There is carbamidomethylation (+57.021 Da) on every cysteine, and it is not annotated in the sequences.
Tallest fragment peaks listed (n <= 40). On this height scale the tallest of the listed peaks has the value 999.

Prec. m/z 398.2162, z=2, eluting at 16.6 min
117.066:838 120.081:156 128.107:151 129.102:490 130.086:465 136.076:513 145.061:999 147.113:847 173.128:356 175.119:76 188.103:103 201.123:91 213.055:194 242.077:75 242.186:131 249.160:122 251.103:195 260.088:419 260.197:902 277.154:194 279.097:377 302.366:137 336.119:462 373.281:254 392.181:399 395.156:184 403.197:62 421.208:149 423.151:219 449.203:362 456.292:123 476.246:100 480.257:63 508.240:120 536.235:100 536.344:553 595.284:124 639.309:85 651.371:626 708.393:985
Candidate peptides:
  SGDYIIK (0.99)
Bonds covered: 6 of 6
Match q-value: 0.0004
Observed mass: 794.418 Da
Peak labels:
a2	117.066
y1-H2O	129.102
y1-NH3	130.086
imm Y	136.076
b2	145.061
y1	147.113
b3-H2O	242.077
y2-H2O	242.186
internal YI-CO	249.160
internal DY-CO	251.103
b3	260.088
y2	260.197
internal YI	277.154
internal DY	279.097
internal GDY	336.119
y3	373.281
internal DYI	392.181
a4	395.156
b4	423.151
internal GDYI	449.203
a5	508.240
b5	536.235
y4	536.344
y5	651.371
y6	708.393

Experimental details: Sample source (organism): Legionella pneumophila. The digestion used trypsin. Run on Q Exactive, fragmented with HCD.